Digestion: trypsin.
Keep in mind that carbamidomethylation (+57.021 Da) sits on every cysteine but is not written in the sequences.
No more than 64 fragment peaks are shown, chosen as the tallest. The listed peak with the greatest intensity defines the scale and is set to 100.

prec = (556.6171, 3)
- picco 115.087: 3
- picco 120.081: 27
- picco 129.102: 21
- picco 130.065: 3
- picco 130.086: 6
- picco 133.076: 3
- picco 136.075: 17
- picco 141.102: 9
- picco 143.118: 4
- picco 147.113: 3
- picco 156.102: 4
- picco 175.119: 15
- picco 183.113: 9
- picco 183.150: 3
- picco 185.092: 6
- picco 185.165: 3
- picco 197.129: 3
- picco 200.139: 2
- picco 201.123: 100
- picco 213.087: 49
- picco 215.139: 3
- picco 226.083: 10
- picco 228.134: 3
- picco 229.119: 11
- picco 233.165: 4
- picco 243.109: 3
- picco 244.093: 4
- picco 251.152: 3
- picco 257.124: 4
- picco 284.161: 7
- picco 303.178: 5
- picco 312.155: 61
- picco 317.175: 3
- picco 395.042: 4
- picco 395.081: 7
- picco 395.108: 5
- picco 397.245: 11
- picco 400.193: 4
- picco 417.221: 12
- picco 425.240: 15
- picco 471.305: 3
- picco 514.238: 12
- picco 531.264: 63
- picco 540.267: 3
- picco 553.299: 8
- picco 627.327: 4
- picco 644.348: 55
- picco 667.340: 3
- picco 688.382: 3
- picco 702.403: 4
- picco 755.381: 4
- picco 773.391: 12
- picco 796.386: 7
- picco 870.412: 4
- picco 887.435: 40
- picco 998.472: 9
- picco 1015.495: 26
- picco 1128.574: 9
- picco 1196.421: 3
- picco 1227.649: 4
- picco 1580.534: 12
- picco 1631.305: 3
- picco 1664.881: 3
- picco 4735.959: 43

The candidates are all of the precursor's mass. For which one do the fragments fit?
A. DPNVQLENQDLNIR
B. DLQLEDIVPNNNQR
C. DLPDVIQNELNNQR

Option C: DLPDVIQNELNNQR.

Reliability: 0.99
What each peak is:
175.12,y1
185.09,int PD-28
200.14,int LN-28
201.12,a2
213.09,int PD
226.08,int NE-18
228.13,int LN
229.12,b2
243.11,int QN
244.09,int NE
303.18,y2
312.16,int PDV
400.19,y3-17
417.22,y3
425.24,int LPDV
514.24,y4-17
531.26,y4
540.27,b5
553.30,int PDVIQ
627.33,y5-17
644.35,y5
667.34,int PDVIQN
755.38,y6-18
773.39,y6
870.41,y7-17
887.44,y7
998.47,y8-17
1015.50,y8
1128.57,y9
1227.65,y10